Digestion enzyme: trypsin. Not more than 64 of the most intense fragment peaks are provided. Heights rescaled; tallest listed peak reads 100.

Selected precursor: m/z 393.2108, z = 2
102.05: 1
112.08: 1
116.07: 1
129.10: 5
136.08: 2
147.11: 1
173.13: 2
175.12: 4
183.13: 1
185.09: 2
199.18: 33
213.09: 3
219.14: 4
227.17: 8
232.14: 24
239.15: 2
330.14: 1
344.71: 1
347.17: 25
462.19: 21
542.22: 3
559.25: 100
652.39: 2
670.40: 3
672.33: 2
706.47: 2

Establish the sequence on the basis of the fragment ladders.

In neutral form, the 2+ precursor at m/z 393.2108 has a mass of 784.407 Da.

The y series goes from the C-terminus, and its starting value is water plus a proton (19.018):
y1 175.12: +156.10 = R
y2 232.14: +57.02 = G
y3 347.17: +115.03 = D
y4 462.19: +115.02 = D
y5 559.25: +97.06 = P
y6 672.33: +113.08 = L/I
Last y -> MH+ (whole peptide): 113.08 = L/I

The assignment is ILPDDGR, and calculation gives its mass as 784.408 Da. The masses do not tell L from I, so that choice is not read from the ladders.

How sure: 99%
Assigned peaks: y1 at 175.12, y2 at 232.14, y3 at 347.17, y4 at 462.19, y5 at 559.25, y6 at 672.33, b2 at 227.17, y3-17 at 330.14, y5-17 at 542.22, a2 at 199.18